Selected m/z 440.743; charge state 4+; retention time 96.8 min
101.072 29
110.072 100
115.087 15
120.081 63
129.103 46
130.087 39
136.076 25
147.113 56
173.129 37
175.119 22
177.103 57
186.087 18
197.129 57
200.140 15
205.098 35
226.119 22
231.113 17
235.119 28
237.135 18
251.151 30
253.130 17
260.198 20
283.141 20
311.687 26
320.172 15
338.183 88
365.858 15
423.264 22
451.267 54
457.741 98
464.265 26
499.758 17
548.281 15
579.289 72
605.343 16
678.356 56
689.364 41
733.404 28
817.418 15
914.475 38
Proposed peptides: {"TVHLPGQLPQHEYLK": 0.99}
Modifications: none; Formula: C81H126N22O22; Theoretical neutral mass: 1758.9417 Da; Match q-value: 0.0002; Measured neutral mass: 1758.943 Da; Residues whose order the peaks leave open: T1-H3, P5-G6, H11-E12
Peak labels:
imm(Q)	101.07
imm(H)	110.07
y1-H2O	129.10
y1-NH3	130.09
imm(Y)	136.08
y1	147.11
a2	173.13
int(GQ)	186.09
int(PQ)	226.12
int(VH)	237.14
int(HL)	251.15
y2	260.20
int(PGQ)	283.14
b3-H2O	320.17
b3	338.18
y3	423.26
b4	451.27
y7++	457.74
b6	605.34
y5	689.36
b7	733.40
y6	817.42
y7	914.48

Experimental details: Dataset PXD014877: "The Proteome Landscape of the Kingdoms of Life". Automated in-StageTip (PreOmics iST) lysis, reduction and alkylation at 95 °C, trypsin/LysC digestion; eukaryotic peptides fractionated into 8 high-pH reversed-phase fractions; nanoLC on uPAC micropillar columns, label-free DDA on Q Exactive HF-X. Digestion was done with trypsin. Spectra were acquired by HCD fragmentation.